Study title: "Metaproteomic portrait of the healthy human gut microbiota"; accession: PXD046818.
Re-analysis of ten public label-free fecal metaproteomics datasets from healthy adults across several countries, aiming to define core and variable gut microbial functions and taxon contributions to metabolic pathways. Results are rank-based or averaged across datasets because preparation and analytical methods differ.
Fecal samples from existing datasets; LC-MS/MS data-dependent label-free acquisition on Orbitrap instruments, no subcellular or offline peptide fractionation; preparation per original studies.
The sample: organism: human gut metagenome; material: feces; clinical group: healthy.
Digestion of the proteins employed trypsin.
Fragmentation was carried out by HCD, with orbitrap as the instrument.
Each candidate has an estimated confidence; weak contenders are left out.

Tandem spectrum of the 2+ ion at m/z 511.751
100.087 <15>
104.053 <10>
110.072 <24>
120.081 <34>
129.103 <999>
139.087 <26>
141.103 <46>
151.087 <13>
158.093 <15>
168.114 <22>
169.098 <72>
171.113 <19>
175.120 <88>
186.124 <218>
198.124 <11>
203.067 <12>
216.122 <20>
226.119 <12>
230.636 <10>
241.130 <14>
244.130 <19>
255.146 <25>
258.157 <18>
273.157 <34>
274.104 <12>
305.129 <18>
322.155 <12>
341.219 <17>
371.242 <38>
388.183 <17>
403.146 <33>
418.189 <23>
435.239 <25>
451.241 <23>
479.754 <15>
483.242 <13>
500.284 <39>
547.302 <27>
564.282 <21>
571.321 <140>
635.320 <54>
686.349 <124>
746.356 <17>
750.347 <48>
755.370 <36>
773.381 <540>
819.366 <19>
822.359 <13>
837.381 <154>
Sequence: GKSDAEIM(ox)R
Estimated confidence: very high, 99%
PTMs: oxidation on M8
Formula: C40H71N13O16S
Calculated mass: 1021.4862 Da
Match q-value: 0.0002
Measured neutral mass: 1021.487 Da
Residues whose order the peaks leave open: none
Peak annotations:
immonium M: 104.053
y1-NH3: 158.093
b2-H2O: 168.114
b2-NH3: 169.098
y1: 175.120
b2: 186.124
b3-H2O: 255.146
y2-CH4SO: 258.157
b3: 273.157
int SDA: 274.104
y2-NH3: 305.129
y2: 322.155
y3-CH4SO: 371.242
b4: 388.183
int SDAE: 403.146
y3: 435.239
y8-CH4SO^2: 451.241
precursor-CH4SO^2: 479.754
y8^2: 483.242
y4-CH4SO: 500.284
y4: 564.282
y5-CH4SO: 571.321
y5: 635.320
y6-CH4SO: 686.349
y6: 750.347
y7-CH4SO: 773.381
y7-H2O: 819.366
y7: 837.381